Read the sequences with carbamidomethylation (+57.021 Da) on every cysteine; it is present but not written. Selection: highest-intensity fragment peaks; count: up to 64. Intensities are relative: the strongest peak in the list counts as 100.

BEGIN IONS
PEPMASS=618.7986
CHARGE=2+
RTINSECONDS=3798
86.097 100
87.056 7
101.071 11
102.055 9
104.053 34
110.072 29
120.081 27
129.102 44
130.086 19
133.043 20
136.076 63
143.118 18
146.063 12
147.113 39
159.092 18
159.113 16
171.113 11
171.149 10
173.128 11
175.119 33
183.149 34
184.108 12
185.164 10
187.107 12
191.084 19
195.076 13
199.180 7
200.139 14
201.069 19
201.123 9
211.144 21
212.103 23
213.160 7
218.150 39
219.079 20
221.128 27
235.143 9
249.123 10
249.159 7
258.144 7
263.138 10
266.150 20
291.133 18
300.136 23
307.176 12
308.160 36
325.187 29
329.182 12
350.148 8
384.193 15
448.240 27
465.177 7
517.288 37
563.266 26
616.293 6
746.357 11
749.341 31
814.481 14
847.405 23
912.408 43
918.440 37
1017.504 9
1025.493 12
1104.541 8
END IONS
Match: NPLYWDTEAK
Confidence in the match: secure
PTMs: none
Formula: C57H81N13O18
Precursor error: +0.3 ppm
Intensity explained: 54%
Cleavages seen: 7 of 9
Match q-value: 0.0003
Order not shown by the fragments: N1-P2, T7-E8
Explained peaks:
86.097 → imm. L/I
87.056 → a1
102.055 → imm. E
129.102 → y1-H2O
130.086 → y1-NH3
136.076 → imm. Y
147.113 → y1
159.092 → imm. W
183.149 → PL-CO internal
184.108 → a2
195.076 → b2-NH3
200.139 → y2-H2O
201.123 → y2-NH3
211.144 → PL internal
212.103 → b2
218.150 → y2
307.176 → b3-H2O
308.160 → b3-NH3
325.187 → b3
329.182 → y3-H2O
350.148 → YW internal
448.240 → y4
465.177 → YWD internal
563.266 → y5
749.341 → y6
912.408 → y7
1025.493 → y8
1104.541 → y9-H2O

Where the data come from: Proteins were proteolysed with trypsin. Instrument for these spectra: Q Exactive HF.